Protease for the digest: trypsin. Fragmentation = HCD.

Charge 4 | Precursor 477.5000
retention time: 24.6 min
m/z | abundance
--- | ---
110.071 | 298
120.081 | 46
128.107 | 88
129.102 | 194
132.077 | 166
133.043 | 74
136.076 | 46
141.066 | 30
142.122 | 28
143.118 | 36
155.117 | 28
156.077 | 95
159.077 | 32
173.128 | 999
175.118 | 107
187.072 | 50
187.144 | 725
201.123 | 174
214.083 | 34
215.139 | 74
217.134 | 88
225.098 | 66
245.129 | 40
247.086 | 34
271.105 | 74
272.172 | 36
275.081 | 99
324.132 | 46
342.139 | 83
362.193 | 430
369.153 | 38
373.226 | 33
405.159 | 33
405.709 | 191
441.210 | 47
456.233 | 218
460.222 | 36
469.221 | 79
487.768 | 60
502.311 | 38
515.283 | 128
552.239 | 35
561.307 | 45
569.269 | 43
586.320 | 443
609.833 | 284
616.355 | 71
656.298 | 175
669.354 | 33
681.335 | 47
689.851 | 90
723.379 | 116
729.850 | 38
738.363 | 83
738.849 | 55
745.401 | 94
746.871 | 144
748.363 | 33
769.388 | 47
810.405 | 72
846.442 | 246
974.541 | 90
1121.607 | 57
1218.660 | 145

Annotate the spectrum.
imm F: 120.081
imm C(cam): 133.043
a2: 173.128
y1: 175.118
b2: 201.123
int PFK: 373.226
int C(+57.02)PF: 405.159
y8(2+): 487.768
y4: 502.311
y9(2+): 561.307
y10(2+): 609.833
y5: 616.355
y11-17(2+): 681.335
y11(2+): 689.851
b13-18(2+): 729.850
y12-17(2+): 738.363
b13(2+): 738.849
y6: 745.401
y12(2+): 746.871
y7: 846.442
y8: 974.541
y9: 1121.607
y10: 1218.660

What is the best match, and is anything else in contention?
TVTINC(+57.02)PFKTENAQKR (confidence 0.99)

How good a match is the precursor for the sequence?
The calculated value is m/z 477.5005, and the resulting error is -1.1 ppm.

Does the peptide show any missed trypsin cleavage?
missed=2; after K9 and K15.